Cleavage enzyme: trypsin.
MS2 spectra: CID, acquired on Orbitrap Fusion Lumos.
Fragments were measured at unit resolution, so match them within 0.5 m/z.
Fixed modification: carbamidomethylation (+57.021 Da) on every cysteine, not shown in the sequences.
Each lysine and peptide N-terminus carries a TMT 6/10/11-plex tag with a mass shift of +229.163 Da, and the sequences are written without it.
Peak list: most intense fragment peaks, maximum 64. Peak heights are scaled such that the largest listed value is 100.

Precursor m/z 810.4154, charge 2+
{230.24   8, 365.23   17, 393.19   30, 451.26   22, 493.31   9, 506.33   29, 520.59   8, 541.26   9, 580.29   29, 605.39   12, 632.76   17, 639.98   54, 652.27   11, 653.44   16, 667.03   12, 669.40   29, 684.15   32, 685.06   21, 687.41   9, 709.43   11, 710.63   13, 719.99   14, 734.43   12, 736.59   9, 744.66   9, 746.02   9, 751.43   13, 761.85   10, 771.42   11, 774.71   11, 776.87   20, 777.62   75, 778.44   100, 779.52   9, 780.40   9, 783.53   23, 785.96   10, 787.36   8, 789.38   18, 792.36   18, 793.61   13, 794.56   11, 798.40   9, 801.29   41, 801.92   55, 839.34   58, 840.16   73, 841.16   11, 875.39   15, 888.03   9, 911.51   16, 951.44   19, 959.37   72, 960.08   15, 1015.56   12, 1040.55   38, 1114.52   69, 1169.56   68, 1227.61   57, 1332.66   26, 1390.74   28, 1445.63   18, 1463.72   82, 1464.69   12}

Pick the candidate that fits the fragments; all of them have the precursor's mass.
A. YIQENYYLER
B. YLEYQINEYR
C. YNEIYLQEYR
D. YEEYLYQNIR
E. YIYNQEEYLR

(E)
Matched b and y ions stand at 8 for A, 7 for B, 3 for C, 4 for D and 15 for E.

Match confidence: confident, 99%
Matched peaks:
a1: 365.23
b1: 393.19
y3: 451.26
b2: 506.33
y4: 580.29
b3: 669.40
y5: 709.43
b4: 783.53
p-H2O++: 801.29
b5: 911.51
y7: 951.44
b6: 1040.55
y8: 1114.52
b7: 1169.56
y9: 1227.61
b8: 1332.66
b9: 1445.63